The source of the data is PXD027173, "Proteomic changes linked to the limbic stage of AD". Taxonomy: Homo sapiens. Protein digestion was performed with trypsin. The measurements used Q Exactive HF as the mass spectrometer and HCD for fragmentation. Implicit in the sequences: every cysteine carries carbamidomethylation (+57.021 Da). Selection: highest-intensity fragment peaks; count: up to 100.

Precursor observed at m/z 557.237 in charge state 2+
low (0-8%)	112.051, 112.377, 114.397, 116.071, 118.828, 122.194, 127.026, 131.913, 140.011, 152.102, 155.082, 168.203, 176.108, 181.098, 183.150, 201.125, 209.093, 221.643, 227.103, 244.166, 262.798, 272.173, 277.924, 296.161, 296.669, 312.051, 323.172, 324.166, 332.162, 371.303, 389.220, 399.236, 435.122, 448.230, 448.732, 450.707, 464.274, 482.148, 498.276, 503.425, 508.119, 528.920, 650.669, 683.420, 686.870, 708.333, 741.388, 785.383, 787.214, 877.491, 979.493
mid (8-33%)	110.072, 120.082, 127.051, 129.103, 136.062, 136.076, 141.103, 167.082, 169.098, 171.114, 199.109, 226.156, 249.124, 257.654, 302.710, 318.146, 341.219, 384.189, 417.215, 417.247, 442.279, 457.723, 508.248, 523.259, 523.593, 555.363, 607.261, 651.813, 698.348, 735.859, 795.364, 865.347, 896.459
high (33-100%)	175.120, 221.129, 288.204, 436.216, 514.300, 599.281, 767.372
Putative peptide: TFS(+79.97)VYSSSR
How sure: almost certain, 99%
Also possible: none in contention
PTMs: phosphorylation on S3
Share of listed intensity explained: 43%
Cleavages seen: 5 of 8
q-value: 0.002
From protein: Vacuolar protein sorting-associated protein 51 homolog (VPS51, Q9UID3)
Protein positions: 647-655
Measured neutral mass: 1112.459 Da
Order not fixed by the main ion series: T1-F2
Peak labels: 175.12 = y1 +R; 436.22 = y4 +SSS; 599.28 = y5 +Y; 698.35 = y6 +V; 865.35 = y7 +S(+79.97); 249.12 = b2 +TF; 332.16 = y3-NH3; 767.37 = y7-H3PO4; 384.19 = y7-H3PO4(2+); 457.72 = y8-H3PO4(2+); 318.15 = b3-H3PO4; 417.22 = b4-H3PO4; 221.13 = a2; 508.25 = parent-H3PO4(2+); 120.08 = imm F; 136.08 = imm Y